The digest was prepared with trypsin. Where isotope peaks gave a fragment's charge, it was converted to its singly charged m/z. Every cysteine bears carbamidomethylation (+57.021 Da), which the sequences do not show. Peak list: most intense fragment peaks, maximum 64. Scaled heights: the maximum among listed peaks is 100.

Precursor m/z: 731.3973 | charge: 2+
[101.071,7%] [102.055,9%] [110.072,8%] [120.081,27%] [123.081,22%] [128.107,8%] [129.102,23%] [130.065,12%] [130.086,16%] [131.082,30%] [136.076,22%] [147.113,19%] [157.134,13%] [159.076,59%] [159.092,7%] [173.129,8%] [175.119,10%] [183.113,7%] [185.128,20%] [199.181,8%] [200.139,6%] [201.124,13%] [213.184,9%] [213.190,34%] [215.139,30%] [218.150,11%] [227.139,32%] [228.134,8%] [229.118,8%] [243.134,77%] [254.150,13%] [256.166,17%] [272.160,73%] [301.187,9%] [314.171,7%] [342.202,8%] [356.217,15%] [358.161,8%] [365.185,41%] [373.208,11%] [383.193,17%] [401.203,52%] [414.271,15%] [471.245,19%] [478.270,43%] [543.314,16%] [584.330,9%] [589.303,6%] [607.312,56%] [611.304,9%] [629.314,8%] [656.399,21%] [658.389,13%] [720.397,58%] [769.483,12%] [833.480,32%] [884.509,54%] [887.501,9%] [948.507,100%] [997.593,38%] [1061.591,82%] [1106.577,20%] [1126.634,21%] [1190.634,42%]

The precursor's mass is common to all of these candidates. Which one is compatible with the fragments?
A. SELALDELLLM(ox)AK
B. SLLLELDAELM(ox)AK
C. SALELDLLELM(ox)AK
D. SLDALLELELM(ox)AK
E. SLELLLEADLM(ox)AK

C

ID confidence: 0.99
Annotated peaks:
102.055 → immonium E
129.102 → y(1)-H2O
130.086 → y(1)-NH3
131.082 → a(2)
147.113 → y(1)
157.134 → int. AL-CO
159.076 → b(2)
185.128 → int. AL
200.139 → y(2)-H2O
201.124 → y(2)-NH3
215.139 → int. LE-CO
218.150 → y(2)
229.118 → int. LD
243.134 → int. LE
254.150 → b(3)-H2O
272.160 → b(3)
301.187 → y(3)-CH4SO
314.171 → int. ALE
342.202 → int. LDL
356.217 → int. LEL
358.161 → int. ELD
365.185 → y(3)
373.208 → a(4)
383.193 → b(4)-H2O
401.203 → b(4)
414.271 → y(4)-CH4SO
471.245 → int. LELD
478.270 → y(4)
543.314 → y(5)-CH4SO
589.303 → y(5)-H2O
607.312 → y(5)
611.304 → b(6)-H2O
629.314 → b(6)
656.399 → y(6)-CH4SO
720.397 → y(6)
769.483 → y(7)-CH4SO
833.480 → y(7)
884.509 → y(8)-CH4SO
948.507 → y(8)
997.593 → y(9)-CH4SO
1061.591 → y(9)
1126.634 → y(10)-CH4SO
1190.634 → y(10)